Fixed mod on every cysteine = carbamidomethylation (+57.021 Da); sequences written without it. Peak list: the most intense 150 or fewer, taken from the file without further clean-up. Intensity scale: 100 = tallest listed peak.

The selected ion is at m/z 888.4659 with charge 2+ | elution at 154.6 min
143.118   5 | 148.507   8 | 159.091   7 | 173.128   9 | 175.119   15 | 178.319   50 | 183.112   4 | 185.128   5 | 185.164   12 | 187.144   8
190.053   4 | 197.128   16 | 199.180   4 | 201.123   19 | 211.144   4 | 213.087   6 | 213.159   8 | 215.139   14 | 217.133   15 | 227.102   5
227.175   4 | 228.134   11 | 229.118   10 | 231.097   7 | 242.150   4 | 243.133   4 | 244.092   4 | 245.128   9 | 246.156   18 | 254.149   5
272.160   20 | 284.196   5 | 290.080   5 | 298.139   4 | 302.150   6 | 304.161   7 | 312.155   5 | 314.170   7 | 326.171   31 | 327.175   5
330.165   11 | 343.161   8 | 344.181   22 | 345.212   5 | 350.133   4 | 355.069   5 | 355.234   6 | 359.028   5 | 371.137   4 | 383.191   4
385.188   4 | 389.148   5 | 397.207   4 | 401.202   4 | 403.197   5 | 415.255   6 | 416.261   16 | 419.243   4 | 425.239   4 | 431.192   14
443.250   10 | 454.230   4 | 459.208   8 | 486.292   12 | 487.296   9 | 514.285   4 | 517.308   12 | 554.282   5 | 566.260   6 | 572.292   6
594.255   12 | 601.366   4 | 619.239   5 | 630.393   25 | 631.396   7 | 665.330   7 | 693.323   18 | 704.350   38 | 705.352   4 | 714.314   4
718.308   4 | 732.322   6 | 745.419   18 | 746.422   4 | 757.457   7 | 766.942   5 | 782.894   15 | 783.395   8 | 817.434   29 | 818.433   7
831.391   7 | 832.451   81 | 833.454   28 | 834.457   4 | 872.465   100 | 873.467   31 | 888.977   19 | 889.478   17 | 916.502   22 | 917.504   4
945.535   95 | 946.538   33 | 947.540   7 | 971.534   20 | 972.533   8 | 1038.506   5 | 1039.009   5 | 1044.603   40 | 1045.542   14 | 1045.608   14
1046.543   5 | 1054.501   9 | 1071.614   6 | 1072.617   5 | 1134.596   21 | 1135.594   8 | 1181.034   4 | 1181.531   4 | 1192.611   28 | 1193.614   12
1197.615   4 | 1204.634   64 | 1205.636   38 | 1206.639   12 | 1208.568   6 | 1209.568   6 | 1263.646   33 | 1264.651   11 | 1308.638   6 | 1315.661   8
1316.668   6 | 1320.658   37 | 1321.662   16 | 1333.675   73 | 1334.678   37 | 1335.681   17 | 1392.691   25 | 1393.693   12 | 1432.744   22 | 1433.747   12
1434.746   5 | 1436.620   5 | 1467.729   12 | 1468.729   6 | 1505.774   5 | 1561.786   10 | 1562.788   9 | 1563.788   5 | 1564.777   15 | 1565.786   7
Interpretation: ITEVECVISDLTGIAR
P(correct): 99%
Not ruled out: none found
Formula: C75H130N20O27S
Share of listed intensity explained: 51%
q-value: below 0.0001
Measured neutral mass: 1774.917 Da
Residues whose order the peaks leave open: I1-T2, G13-I14
Peaks accounted for:
ion	m/z
int(IS-28)	173.13
y1	175.12
int(IS-18)	183.11
int(IA)	185.13
int(VI-28)	185.16
a2	187.14
b2-18	197.13
int(IS)	201.12
int(TE-18)	213.09
int(VI)	213.16
b2	215.14
int(EV)	229.12
int(TE)	231.10
int(GIA)	242.15
y2	246.16
int(LTG-18)	254.15
int(LTG)	272.16
int(EC)	290.08
int(TEV-18)	312.16
b3-18	326.17
b3-18 isotope	327.18
int(TEV)	330.17
b3	344.18
int(VEC-18)	371.14
int(VEC)	389.15
a4	415.26
y4	416.26
b4-18	425.24
b4	443.25
int(TEVE)	459.21
y5	517.31
b5-18	554.28
b5	572.29
y6	630.39
y6 isotope	631.40
b6-18	714.31
b6	732.32
y7	745.42
y7 isotope	746.42
b7	831.39
y8	832.45
y8 isotope	833.45
y8 2nd isotope	834.46
y9	945.54
y9 isotope	946.54
y9 2nd isotope	947.54
y10	1044.60
y10 isotope	1045.61
y11	1204.63
y11 isotope	1205.64
y11 2nd isotope	1206.64
y12-18	1315.66
y12-18 isotope	1316.67
y12	1333.68
y12 isotope	1334.68
y12 2nd isotope	1335.68
y13	1432.74
y13 isotope	1433.75
y13 2nd isotope	1434.75
y14	1561.79
y14 isotope	1562.79
y14 2nd isotope	1563.79

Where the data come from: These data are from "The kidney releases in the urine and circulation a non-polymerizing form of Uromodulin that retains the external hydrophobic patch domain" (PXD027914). Experimental condition: organism: Homo sapiens; method: Orbitrap Fusion Lumos, trypsin digest, EThcD. Digest: trypsin. How were the ions fragmented? By HCD.